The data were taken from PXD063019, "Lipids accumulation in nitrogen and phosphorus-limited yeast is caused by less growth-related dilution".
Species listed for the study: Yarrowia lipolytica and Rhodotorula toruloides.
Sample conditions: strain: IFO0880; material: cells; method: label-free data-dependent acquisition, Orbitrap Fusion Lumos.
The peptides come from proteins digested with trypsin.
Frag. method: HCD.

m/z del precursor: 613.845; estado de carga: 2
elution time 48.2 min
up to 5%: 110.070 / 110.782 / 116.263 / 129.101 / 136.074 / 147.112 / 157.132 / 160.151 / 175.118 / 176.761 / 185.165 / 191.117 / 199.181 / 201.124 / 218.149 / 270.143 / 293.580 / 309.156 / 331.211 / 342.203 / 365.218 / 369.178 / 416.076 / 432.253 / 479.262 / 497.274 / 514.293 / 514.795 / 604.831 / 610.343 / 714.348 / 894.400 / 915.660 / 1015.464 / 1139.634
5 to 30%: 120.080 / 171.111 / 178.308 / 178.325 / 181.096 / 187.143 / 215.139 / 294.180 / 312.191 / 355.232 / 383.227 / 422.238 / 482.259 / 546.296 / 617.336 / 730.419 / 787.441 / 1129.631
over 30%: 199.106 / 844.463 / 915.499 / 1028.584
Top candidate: PTLAGGIANTVGR
Assignment confidence: 99%
PTMs: none
Chemical formula: C52H91N17O17
Calculated mass: 1225.6779 Da
Explained intensity: 82%
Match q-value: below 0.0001
Precursor neutral mass: 1225.675 Da
Ions assigned: [(844.463, "y9"), (915.499, "y10"), (1028.584, "y11"), (199.106, "b2"), (617.336, "y6"), (787.441, "y8"), (294.180, "b3-H2O"), (1129.631, "y12"), (171.111, "a2"), (312.191, "b3"), (181.096, "b2-H2O"), (383.227, "b4"), (730.419, "y7"), (546.296, "y5"), (187.143, "int. TL-CO"), (355.232, "a4"), (215.139, "int. TL"), (422.238, "b5-H2O"), (479.262, "b6-H2O"), (175.118, "y1"), (365.218, "b4-H2O"), (514.795, "y11²⁺"), (497.274, "b6"), (331.211, "y3"), (432.253, "y4"), (201.124, "int. TV")]